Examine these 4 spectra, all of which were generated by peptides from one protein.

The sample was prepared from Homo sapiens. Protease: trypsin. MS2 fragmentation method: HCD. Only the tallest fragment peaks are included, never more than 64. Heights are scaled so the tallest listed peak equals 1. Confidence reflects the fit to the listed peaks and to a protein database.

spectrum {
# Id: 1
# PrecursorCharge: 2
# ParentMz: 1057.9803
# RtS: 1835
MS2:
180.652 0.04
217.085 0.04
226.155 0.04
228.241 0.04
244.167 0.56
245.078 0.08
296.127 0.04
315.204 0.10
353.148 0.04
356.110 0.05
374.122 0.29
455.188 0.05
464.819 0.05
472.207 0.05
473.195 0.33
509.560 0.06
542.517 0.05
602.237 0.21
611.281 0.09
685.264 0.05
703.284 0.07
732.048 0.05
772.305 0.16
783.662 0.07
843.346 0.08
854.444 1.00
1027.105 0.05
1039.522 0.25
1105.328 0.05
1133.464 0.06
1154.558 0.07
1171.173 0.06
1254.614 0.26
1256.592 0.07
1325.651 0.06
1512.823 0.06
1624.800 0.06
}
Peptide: (carb)-SNEVETSATNGQPDQQAAPK
Probability correct: 0.90
Other candidates: nothing close
Peak assignments:
244.167,y2
315.204,y3
854.444,y8
1039.522,y10
1254.614,y12
1325.651,y13
473.195,b4
602.237,b5
703.284,b6
1133.464,b11
226.155,y2-H2O
455.188,b4-H2O
772.305,b7-H2O
843.346,b8-H2O
472.207,internal-NEVE
611.281,internal-PDQQAA

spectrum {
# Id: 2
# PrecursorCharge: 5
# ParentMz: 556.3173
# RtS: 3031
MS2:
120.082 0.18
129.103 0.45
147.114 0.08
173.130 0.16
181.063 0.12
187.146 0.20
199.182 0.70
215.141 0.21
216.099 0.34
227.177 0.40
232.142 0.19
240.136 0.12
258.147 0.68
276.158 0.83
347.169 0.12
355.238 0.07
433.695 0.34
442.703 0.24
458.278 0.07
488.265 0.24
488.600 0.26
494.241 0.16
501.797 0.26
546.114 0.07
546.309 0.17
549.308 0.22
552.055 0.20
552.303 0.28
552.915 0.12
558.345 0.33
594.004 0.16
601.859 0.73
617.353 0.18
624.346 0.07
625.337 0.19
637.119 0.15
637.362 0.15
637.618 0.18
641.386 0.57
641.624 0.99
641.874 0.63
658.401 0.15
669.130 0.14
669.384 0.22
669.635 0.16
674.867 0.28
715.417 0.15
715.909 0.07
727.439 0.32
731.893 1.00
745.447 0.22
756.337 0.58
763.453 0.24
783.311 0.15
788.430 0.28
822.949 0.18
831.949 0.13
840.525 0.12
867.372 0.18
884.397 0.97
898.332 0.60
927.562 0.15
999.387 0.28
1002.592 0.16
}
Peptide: SQGQHKQRIWVNISLSGIKIIDEK
Probability correct: 0.99
Other candidates: nothing close
Peak assignments:
147.114,y1
276.158,y2
617.353,y5
745.447,y6
458.278,y8 2+
1002.592,y9
501.797,y9 2+
558.345,y10 2+
601.859,y11 2+
658.401,y12 2+
715.417,y13 2+
216.099,b2
625.337,b10 2+
674.867,b11 2+
731.893,b12 2+
488.265,b12 3+
788.430,b13 2+
831.949,b14 2+
129.103,y1-H2O
258.147,y2-H2O
727.439,y6-H2O
840.525,y7-H2O
822.949,b14-H2O 2+
552.915,p-NH3 5+
488.600,b12 3+ iso1

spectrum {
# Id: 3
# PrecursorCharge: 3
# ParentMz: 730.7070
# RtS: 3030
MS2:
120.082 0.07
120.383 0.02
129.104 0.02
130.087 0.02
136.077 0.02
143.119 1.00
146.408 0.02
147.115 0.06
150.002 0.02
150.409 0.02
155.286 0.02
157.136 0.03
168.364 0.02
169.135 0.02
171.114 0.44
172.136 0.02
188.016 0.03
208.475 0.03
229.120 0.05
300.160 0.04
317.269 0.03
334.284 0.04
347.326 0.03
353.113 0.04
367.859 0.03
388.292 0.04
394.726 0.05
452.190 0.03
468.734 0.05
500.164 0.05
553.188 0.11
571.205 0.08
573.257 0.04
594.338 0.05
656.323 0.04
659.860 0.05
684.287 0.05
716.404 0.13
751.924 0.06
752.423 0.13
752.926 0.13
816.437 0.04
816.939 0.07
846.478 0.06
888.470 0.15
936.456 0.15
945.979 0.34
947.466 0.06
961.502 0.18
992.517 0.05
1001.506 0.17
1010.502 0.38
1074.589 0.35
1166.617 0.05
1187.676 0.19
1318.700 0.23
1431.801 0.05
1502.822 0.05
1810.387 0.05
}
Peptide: AVEN(deam)GSEALMILDDQTNKLK
Probability correct: 0.99
Other candidates: nothing close
Peak assignments:
147.115,y1
388.292,y3
846.478,y7
961.502,y8
1074.589,y9
1187.676,y10
594.338,y10 2+
1318.700,y11
659.860,y11 2+
1431.801,y12
716.404,y12 2+
1502.822,y13
751.924,y13 2+
816.437,y14 2+
888.470,y16 2+
945.979,y17 2+
1010.502,y18 2+
171.114,b2
300.160,b3
129.104,y1-H2O
130.087,y1-NH3
1001.506,y18-H2O 2+
143.119,a2
229.120,internal-VE
816.939,y14 2+ iso1

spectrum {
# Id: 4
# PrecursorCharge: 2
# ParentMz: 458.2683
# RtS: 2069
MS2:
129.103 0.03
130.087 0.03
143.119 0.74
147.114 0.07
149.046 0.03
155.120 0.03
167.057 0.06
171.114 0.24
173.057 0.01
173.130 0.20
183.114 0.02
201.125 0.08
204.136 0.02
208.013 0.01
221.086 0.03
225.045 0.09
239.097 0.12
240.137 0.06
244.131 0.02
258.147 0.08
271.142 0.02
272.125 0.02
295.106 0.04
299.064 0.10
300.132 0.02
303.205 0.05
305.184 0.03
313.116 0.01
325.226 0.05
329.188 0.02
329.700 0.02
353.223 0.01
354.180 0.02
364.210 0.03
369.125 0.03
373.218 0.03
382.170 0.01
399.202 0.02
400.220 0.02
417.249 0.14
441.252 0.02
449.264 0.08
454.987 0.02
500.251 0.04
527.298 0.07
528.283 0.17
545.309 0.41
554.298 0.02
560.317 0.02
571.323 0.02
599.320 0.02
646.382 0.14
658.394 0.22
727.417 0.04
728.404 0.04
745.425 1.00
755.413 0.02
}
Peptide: GLSIQNGVK
Probability correct: 0.99
Other candidates: nothing close
Peak assignments:
147.114,y1
303.205,y3
417.249,y4
545.309,y5
658.394,y6
329.700,y6 2+
745.425,y7
373.218,y7 2+
171.114,b2
258.147,b3
129.103,y1-H2O
130.087,y1-NH3
400.220,y4-NH3
528.283,y5-NH3
727.417,y7-H2O
728.404,y7-NH3
364.210,y7-H2O 2+
240.137,b3-H2O
353.223,b4-H2O
143.119,a2
449.264,p-H2O 2+
173.130,internal-LS-CO
183.114,internal-LS-H2O
201.125,internal-LS
271.142,internal-NGV
300.132,internal-QNG
399.202,internal-QNGV

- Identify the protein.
  Disabled homolog 2 (DAB2, P98082).

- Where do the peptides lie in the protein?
  SNEVETSATNGQPDQQAAPK (2-21), SQGQHKQRIWVNISLSGIKIIDEK (85-108), AVENGSEALMILDDQTNKLK (188-207), GLSIQNGVK (405-413).

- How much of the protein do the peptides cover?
  73/770 residues (9%).